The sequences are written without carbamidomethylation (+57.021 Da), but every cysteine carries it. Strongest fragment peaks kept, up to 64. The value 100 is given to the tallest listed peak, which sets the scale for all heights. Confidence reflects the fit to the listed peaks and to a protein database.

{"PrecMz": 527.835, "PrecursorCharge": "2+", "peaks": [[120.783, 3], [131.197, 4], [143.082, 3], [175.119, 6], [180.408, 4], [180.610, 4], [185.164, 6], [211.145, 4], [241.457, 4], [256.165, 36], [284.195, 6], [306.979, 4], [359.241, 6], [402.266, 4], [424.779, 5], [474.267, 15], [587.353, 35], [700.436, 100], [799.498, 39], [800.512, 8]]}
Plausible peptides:
#1 AALVILDAIR (prob. 0.50)
#2 AALVLLDAIR (prob. 0.50)
Mass alone cannot separate the I and L versions.
Observed mass: 1053.655 Da
Annotated peaks under the best match: 175.119 is y1, 359.241 is y3, 474.267 is y4, 587.353 is y5, 700.436 is y6, 799.498 is y7, 143.082 is b2, 256.165 is b3, 284.195 is int ALV

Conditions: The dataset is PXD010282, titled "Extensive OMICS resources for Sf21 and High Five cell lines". The study covers Spodoptera frugiperda and Trichoplusia ni. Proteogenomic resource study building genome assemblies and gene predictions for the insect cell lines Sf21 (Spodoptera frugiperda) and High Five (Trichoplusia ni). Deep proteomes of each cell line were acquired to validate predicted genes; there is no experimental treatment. Experimental condition: strain: High Five; material: cells; extract: tryptic peptides, high pH reversed-phase prefractionated; method: MaxQuant Andromeda peak list, HCD FTMS. Digestion enzyme: trypsin. These are deconvoluted peaks, so an ion of higher charge, the precursor included, can appear at its 1+ m/z.